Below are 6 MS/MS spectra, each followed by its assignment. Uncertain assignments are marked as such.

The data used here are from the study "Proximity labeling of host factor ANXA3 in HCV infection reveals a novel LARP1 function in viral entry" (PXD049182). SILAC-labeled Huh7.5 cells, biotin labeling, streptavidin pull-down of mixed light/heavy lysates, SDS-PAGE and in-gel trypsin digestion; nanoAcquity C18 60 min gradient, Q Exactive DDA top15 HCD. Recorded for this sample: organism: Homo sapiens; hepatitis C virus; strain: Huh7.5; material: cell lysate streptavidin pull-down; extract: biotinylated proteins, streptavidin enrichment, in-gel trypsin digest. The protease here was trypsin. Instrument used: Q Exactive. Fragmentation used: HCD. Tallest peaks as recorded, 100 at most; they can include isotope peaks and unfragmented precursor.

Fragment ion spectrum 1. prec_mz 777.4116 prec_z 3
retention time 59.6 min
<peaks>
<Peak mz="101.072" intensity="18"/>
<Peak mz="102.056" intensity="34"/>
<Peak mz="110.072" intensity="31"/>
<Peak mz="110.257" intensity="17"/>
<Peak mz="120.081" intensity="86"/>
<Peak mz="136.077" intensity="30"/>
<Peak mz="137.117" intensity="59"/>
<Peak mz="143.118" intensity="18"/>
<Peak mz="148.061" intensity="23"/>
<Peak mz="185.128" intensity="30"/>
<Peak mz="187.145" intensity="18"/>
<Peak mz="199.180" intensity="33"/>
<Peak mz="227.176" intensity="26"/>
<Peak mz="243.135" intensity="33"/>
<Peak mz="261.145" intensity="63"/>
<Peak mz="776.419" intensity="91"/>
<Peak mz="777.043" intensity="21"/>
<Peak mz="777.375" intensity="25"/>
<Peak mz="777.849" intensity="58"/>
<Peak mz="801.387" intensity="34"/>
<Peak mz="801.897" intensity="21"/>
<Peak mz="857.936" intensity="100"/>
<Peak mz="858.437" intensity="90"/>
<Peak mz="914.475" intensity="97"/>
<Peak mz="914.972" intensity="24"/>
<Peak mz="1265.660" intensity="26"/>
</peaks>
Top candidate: K(+8.01)VHVTK(+8.01)DM(+15.99)TLEGDDLILEIE
Certainty: probable
Could also be: -
Calculated monoisotopic mass: 2329.2058 Da
Bond coverage: 5 of 19
Peak assignments: imm E 102.056, imm H 110.072, y1 148.061, int(LI-CO) 199.180, int(LI) 227.176, y2-H2O 243.135, y2 261.145, b14^2 801.387, b15^2 857.936, b15^2 isotope 858.437, b16^2 914.475, b16^2 isotope 914.972

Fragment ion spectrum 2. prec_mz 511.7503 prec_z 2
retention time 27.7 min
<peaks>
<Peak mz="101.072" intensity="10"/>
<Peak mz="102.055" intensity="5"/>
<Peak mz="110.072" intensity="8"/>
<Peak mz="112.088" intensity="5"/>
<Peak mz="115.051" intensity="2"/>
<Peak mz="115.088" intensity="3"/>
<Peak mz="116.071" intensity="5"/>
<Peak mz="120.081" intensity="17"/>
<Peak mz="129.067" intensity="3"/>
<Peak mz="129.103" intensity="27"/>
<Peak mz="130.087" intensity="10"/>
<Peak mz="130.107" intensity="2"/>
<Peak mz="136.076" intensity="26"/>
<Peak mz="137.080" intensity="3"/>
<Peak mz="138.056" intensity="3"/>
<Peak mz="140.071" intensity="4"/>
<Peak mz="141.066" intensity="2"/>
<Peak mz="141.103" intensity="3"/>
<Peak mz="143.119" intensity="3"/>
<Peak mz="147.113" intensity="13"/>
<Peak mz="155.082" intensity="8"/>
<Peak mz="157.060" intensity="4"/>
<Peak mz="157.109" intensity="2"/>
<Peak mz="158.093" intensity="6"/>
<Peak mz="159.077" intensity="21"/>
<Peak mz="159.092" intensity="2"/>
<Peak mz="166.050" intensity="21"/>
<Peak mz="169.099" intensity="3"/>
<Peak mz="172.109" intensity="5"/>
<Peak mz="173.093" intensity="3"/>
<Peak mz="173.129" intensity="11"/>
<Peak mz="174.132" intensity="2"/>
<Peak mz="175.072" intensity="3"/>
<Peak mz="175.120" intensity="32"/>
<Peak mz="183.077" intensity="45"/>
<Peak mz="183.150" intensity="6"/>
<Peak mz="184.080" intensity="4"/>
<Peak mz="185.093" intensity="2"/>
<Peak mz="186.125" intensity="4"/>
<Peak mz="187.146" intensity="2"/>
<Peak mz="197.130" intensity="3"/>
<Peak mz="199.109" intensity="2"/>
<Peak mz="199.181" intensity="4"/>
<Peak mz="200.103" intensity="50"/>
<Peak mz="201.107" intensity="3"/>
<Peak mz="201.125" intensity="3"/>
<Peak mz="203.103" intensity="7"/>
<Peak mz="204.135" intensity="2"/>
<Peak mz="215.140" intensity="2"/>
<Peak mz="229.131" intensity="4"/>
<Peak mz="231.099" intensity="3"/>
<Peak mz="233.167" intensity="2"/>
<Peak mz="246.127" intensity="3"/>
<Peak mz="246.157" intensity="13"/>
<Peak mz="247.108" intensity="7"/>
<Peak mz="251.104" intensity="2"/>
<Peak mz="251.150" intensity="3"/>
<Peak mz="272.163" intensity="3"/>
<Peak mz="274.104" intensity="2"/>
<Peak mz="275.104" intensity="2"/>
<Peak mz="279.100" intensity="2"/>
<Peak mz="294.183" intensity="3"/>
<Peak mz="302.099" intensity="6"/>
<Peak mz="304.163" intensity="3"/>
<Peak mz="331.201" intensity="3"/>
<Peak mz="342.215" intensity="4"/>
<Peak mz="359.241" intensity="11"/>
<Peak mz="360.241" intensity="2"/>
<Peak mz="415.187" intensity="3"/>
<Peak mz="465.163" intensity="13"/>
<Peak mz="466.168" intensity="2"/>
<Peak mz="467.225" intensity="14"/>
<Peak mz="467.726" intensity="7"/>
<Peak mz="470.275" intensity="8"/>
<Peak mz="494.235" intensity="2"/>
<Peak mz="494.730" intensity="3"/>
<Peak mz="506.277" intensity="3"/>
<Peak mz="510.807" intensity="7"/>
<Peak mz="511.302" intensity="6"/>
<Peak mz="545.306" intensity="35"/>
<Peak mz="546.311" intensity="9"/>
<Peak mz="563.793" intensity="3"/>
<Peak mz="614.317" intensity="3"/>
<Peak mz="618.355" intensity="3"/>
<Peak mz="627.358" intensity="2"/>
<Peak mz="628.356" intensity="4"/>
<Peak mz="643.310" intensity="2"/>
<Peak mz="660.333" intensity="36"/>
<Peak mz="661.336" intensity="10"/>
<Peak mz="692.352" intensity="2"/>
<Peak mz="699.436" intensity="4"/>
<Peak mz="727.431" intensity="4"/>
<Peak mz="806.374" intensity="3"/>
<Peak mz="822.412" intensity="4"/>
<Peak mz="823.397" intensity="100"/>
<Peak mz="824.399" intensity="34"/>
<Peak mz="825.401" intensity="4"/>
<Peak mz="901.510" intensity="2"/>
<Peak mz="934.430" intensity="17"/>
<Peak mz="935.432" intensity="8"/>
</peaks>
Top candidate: AQYDE(+57.02)LAR
Certainty: favoured
Could also be: AQYD(+57.02)ELAR (outside chance)
The doubt is over which residue is modified.
Peak assignments under the best match: imm Q 101.072, imm R-NH3 112.088, imm Y 136.076, imm Y isotope 137.080, y1-H2O 157.109, y1-NH3 158.093, a2 172.109, y1 175.120, b2-NH3 183.077, b2-NH3 isotope 184.080, b2 200.103, b2 isotope 201.107, y2-NH3 229.131, y2 246.157, int(YD-CO) 251.104, int(DE(+57.02)-CO) 274.104, int(YD) 279.100, int(DE(+57.02)) 302.099, y3-NH3 342.215, y3 359.241, y3 isotope 360.241, int(DE(+57.02)L) 415.187, int(YDE(+57.02)) 465.163, int(YDE(+57.02)) isotope 466.168, y7-H2O^2 467.225, y7-H2O^2 isotope 467.726, y4 545.306, y4 isotope 546.311, y5-NH3 643.310, y5 660.333, y5 isotope 661.336, y6-NH3 806.374, y6 823.397, y6 isotope 824.399, y6 2nd isotope 825.401, y7-NH3 934.430, y7-NH3 isotope 935.432

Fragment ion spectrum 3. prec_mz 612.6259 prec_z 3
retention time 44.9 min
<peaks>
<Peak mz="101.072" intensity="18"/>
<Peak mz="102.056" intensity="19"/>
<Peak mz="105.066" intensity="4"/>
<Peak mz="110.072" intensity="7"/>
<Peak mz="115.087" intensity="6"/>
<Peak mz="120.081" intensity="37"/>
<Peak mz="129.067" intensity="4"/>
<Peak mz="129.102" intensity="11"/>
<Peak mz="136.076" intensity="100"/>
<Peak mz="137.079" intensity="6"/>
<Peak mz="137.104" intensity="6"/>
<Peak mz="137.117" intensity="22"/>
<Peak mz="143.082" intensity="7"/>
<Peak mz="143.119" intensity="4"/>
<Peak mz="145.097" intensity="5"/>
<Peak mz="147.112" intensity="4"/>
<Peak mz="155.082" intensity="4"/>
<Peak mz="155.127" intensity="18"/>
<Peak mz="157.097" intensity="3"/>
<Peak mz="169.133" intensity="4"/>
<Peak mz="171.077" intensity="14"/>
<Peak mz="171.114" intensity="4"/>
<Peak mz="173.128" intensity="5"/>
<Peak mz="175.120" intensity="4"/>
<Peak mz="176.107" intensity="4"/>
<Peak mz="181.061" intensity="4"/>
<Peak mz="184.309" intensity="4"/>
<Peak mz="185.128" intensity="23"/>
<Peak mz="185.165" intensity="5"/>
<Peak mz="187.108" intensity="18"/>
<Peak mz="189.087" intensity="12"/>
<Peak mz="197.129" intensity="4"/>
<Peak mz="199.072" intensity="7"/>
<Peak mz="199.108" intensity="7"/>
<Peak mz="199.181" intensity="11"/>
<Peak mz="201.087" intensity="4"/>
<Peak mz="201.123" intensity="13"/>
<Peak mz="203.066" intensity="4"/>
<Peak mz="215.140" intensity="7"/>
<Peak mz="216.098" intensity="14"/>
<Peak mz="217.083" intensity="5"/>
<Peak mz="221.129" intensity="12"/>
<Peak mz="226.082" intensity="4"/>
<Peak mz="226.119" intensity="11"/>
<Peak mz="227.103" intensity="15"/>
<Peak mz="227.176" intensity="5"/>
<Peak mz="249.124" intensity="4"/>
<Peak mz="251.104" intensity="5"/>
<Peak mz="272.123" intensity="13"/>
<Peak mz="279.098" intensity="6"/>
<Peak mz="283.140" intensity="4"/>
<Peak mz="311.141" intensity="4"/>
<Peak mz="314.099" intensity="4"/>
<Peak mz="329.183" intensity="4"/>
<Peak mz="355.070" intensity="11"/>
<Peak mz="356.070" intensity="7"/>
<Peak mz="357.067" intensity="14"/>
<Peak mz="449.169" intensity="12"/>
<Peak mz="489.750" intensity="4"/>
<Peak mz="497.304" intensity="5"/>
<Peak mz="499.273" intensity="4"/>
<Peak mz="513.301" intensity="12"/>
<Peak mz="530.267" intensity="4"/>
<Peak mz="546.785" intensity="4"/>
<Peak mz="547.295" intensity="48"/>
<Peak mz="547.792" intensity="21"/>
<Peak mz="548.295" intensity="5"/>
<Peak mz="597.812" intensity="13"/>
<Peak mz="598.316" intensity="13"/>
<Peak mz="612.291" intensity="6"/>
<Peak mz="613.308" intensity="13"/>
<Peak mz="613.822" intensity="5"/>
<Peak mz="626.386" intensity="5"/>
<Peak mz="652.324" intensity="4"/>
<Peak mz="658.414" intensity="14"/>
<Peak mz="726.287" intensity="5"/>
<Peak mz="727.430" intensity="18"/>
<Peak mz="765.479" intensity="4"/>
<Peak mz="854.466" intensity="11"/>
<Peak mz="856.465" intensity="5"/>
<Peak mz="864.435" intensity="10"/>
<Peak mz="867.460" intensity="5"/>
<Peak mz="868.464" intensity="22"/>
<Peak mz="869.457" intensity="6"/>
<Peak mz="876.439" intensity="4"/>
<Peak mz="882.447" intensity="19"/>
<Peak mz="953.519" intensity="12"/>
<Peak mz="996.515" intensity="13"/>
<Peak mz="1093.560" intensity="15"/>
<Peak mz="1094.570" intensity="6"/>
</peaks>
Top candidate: ESDYFTPQGEFR(+10.01)VDK(+8.01)
Certainty: favoured
Could also be: -
Peak assignments: imm Q 101.072, a1 102.056, imm F 120.081, imm Y 136.076, imm Y isotope 137.079, y1-H2O 137.117, y1 155.127, y3-H2O^2 176.107, a2 189.087, b2-H2O 199.072, b2 217.083, int(PQG) 283.140, b3-H2O 314.099, y9^2 547.295, y9^2 isotope 547.792, y9^2 2nd isotope 548.295, y10^2 597.812, y10^2 isotope 598.316, y7 868.464, y8 996.515, y9 1093.560, y9 isotope 1094.570

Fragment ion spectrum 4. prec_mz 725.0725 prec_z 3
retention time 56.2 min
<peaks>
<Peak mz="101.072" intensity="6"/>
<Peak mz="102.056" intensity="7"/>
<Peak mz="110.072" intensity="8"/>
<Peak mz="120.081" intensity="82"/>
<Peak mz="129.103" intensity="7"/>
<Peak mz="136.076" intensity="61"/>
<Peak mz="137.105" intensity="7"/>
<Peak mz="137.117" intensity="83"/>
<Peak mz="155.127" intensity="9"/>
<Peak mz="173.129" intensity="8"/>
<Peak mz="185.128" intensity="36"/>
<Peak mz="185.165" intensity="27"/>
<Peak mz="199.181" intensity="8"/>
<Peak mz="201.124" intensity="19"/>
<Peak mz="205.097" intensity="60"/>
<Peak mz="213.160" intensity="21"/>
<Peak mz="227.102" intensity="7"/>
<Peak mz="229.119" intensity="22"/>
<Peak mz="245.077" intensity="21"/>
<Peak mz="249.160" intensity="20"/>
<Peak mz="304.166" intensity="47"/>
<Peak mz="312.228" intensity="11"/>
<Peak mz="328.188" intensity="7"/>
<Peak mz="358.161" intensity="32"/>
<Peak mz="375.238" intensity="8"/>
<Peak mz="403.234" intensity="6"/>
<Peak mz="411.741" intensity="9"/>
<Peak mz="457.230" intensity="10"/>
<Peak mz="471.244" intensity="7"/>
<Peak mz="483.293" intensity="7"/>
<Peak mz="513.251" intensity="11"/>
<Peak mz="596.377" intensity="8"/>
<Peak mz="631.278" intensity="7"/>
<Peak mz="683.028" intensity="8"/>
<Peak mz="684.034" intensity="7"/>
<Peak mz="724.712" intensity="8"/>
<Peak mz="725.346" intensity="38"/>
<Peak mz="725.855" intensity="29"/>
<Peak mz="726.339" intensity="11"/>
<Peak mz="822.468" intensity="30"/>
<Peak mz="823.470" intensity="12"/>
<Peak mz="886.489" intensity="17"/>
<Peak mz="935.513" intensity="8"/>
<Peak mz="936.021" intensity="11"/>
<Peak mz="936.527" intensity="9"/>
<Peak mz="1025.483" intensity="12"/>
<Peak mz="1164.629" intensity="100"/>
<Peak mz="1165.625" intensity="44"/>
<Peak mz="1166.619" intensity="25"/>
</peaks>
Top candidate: FGVVLDEIK(+8.01)PSSAPELQAVR(+10.01)
Certainty: probable
Could also be: -
Calculated monoisotopic mass: 2172.1909 Da
Bond coverage: 8 of 19
Peak assignments: imm Q 101.072, imm E 102.056, imm F 120.081, y1 185.128, int(VL-CO) 185.165, int(LD-CO) 201.124, b2 205.097, int(VL) 213.160, int(PE) 227.102, int(LD) 229.119, int(DE) 245.077, b3 304.166, int(VVL) 312.228, int(VLD) 328.188, int(LDE) 358.161, a4 375.238, b4 403.234, y7^2 411.741, int(VLDE) 457.230, int(LDEI) 471.244, y4 483.293, y5 596.377, y7 822.468, y7 isotope 823.470, y11 1164.629, y11 isotope 1165.625, y11 2nd isotope 1166.619

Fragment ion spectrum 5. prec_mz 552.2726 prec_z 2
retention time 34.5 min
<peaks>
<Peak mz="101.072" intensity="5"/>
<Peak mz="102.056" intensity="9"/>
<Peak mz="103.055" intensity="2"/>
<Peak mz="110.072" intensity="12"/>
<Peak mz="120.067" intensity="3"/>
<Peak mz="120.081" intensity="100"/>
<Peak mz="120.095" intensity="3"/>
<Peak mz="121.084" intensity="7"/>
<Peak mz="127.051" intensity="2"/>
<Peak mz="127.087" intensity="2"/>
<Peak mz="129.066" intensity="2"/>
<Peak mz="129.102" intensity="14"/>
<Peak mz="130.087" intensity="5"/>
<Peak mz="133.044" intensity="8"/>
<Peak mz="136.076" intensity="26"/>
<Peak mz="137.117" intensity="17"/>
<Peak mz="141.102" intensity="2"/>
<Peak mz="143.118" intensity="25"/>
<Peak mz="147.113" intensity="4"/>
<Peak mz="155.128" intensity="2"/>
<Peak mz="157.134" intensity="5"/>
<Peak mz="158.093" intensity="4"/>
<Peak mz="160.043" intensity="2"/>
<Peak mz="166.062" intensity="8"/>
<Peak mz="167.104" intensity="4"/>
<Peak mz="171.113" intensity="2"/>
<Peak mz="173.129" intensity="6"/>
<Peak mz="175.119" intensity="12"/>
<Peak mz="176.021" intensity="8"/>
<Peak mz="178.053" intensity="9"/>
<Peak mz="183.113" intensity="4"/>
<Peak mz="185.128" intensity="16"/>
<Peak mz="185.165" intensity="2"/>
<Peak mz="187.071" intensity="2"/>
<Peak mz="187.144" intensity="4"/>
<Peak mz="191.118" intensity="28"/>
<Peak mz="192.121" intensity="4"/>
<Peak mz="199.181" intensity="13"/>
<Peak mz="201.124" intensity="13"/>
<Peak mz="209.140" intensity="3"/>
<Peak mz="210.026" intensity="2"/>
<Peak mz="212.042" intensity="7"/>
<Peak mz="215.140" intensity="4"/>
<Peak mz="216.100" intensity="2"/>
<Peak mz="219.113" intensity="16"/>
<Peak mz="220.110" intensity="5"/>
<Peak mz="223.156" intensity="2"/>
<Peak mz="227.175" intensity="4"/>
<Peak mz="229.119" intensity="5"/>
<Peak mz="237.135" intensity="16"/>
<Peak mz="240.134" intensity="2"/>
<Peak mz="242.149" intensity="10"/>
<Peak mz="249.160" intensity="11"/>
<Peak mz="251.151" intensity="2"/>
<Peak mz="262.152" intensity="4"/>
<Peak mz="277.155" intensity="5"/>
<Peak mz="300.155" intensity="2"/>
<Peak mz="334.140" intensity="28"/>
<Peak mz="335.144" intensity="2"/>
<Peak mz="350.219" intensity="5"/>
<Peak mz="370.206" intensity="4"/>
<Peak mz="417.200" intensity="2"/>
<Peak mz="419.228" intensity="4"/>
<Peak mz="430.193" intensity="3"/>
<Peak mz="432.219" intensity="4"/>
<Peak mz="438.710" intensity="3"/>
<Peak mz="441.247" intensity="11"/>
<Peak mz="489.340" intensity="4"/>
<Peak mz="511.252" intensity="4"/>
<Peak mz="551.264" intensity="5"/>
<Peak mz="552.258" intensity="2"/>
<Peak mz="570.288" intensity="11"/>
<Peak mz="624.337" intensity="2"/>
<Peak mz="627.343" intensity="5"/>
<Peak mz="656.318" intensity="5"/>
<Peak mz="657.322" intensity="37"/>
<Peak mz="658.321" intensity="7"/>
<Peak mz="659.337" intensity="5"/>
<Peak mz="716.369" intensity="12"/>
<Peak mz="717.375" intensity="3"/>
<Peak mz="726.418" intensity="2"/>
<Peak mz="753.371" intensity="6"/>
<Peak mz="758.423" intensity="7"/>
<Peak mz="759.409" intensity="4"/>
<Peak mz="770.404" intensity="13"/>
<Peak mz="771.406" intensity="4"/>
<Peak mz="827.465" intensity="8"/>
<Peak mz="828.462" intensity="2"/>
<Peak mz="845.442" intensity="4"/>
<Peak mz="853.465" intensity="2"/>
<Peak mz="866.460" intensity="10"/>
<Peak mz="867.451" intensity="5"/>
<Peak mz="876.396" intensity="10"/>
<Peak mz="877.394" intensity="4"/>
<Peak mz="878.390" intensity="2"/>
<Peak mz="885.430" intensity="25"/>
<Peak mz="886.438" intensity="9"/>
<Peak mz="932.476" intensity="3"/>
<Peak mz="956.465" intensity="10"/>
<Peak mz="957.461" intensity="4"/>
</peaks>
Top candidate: FADLSEAANR(+10.01)
Certainty: secure
Could also be: -
Calculated monoisotopic mass: 1102.5283 Da
Bond coverage: 8 of 9
Peak assignments: imm E 102.056, imm F 120.081, imm F isotope 121.084, y1 185.128, a2 191.118, a2 isotope 192.121, b2 219.113, int(ADL) 300.155, b3 334.140, b3 isotope 335.144, y3 370.206, y4 441.247, y5 570.288, y6 657.322, y6 isotope 658.321, y7-NH3 753.371, y7 770.404, y7 isotope 771.406, y8 885.430, y8 isotope 886.438, y9 956.465, y9 isotope 957.461

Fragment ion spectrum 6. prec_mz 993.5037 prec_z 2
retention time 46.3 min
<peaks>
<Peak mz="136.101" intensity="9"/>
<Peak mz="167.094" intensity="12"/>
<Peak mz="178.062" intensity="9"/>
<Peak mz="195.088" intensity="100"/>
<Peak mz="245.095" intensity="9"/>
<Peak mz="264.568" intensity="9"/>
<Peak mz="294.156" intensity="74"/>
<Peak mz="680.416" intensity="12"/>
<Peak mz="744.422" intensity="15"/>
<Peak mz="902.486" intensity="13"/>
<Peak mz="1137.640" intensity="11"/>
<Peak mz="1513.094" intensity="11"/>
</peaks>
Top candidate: GHVFEESQVAGTPM(+15.99)FVVK(+8.01)
Certainty: uncertain
Could also be: -
Peak assignments: a2 167.094, b2 195.088, int(PM(+15.99)) 245.095, b3 294.156, y6 744.422, y8 902.486